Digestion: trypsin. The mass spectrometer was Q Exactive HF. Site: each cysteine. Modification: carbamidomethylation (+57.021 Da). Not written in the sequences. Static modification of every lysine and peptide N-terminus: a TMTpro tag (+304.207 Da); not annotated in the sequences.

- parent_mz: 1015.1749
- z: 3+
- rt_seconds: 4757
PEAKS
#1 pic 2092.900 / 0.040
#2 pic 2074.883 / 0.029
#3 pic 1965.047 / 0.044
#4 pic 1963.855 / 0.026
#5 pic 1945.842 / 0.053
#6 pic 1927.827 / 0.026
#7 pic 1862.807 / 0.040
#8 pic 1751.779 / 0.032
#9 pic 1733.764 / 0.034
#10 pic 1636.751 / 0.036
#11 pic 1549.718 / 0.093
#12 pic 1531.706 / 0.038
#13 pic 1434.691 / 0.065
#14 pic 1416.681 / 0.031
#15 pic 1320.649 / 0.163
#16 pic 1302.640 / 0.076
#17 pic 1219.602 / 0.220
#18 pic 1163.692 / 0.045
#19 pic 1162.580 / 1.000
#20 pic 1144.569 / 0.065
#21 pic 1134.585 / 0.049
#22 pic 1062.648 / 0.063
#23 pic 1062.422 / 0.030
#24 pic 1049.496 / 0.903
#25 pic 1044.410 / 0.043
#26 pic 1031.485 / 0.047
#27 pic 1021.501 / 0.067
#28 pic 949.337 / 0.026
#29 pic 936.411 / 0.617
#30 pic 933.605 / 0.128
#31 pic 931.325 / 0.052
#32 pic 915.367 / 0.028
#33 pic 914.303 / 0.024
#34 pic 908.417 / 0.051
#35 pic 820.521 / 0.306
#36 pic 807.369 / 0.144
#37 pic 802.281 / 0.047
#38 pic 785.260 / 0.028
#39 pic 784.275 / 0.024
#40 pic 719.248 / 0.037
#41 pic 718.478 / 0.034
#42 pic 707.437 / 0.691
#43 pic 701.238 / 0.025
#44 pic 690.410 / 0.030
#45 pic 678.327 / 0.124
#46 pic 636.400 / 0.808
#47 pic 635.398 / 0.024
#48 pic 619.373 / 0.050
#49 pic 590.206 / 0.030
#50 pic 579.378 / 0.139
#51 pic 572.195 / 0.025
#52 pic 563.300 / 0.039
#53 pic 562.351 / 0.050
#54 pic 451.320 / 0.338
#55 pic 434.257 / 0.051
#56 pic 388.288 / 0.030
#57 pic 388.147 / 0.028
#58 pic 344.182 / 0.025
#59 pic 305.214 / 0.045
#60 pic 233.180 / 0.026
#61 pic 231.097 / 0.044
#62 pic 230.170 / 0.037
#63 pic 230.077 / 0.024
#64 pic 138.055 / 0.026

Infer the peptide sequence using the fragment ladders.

The neutral mass calculated from the precursor m/z 1015.1749 and charge 3+ is 3042.503 Da.

y ions, from the C-terminus, starting at water plus a proton (19.018):
y1 451.320: +432.302 = K(+304.21)
y2 579.378: +128.058 = Q
y3 636.400: +57.022 = G
y4 707.437: +71.037 = A
y5 820.521: +113.084 = L/I
y6 933.605: +113.084 = L/I
y7 1062.648: +129.043 = E
y8 1163.692: +101.044 = T
Subtracting the last y ion from MH+: 1879.82 = a gap, not read here

Beginning at a proton (1.007), read the b ions from the N-terminus:
b1 434.257: +433.250 = E with the terminal +304.21
b2 563.300: +129.043 = E
b3 678.327: +115.027 = D
b4 807.369: +129.042 = E
b5 936.411: +129.042 = E
b6 1049.496: +113.085 = L/I
b7 1162.580: +113.084 = L/I
b8 1219.602: +57.022 = G
b9 1320.649: +101.047 = T
b10 1434.691: +114.042 = N
b11 1549.718: +115.027 = D
b12 1636.751: +87.033 = S
b13 1751.779: +115.028 = D

Between the cleavages of b 1751.779 and y 1163.692, by the precursor mass: 129.05 = E

Match: EEDEELLGTNDSDETELLAGQK, calculated mass 3042.501 Da. Caveat: nothing in these steps tells L from I.

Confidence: 99%
Assigned peaks:
230.077: int. ND
231.097: int. ET
305.214: whole tag
344.182: int. TEL
388.147: int. GTND
434.257: b1
451.320: y1
562.351: y2-NH3
563.300: b2
579.378: y2
619.373: y3-NH3
636.400: y3
678.327: b3
690.410: y4-NH3
707.437: y4
807.369: b4
820.521: y5
908.417: a5
933.605: y6
936.411: b5
1021.501: a6
1031.485: b6-H2O
1049.496: b6
1062.648: y7
1134.585: a7
1144.569: b7-H2O
1162.580: b7
1163.692: y8
1219.602: b8
1302.640: b9-H2O
1320.649: b9
1416.681: b10-H2O
1434.691: b10
1531.706: b11-H2O
1549.718: b11
1636.751: b12
1733.764: b13-H2O
1751.779: b13
1862.807: b14-H2O
1963.855: b15-H2O
2092.900: b16-H2O